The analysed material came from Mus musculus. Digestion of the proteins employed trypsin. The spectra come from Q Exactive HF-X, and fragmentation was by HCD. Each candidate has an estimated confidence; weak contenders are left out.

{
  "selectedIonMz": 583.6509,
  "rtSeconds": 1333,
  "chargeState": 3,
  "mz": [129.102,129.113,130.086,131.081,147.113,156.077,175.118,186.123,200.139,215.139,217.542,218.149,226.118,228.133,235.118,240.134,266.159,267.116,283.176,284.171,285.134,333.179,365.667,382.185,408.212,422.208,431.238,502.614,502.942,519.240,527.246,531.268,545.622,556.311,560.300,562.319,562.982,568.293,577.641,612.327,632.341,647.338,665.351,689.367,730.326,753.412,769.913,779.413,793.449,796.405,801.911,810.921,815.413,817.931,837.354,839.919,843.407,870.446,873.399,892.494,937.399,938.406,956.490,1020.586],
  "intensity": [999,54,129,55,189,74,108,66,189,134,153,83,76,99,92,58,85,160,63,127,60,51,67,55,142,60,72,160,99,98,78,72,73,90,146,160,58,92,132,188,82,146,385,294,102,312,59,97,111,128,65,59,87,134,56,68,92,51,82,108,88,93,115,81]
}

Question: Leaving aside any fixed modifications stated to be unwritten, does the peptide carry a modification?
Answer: Reportable modification: yes; oxidation on M7.

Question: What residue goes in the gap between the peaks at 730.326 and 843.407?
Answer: The separation is 113.081, consistent with leucine or isoleucine (L/I) at residue mass 113.084.

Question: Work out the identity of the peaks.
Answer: y1-H2O at 129.102, imm. R at 129.113, y1-NH3 at 130.086, y1 at 147.113, a3 at 228.133, y2-H2O at 266.159, y2 at 284.171, y5^2 at 333.179, b7^2 at 365.667, int(PHF) at 382.185, b8^2 at 422.208, y3 at 431.238, int(PHFH) at 519.240, parent-CH4SO^3 at 562.319, y4 at 568.293, parent-H2O^3 at 577.641, y10^2 at 612.327, y5 at 665.351, b7 at 730.326, b8-CH4SO at 779.413, y6 at 793.449, b14^2 at 801.911, a8 at 815.413, b8 at 843.407, b9-CH4SO at 892.494, b9 at 956.490, b10-CH4SO at 1020.586

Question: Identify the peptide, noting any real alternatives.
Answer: APSRNGM(ox)ILKPHFHK, confident

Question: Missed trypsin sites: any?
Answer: 1, namely after R4.

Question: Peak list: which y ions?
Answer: y1, y2, y3, y4, y5, y6 and y10.

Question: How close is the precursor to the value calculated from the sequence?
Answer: +0.3 ppm, based on a calculated m/z of 583.6508.

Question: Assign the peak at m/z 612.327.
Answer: The annotation at m/z 612.327 is y10^2, which stands for the last 10 residues (GMILKPHFHK), charge 2+.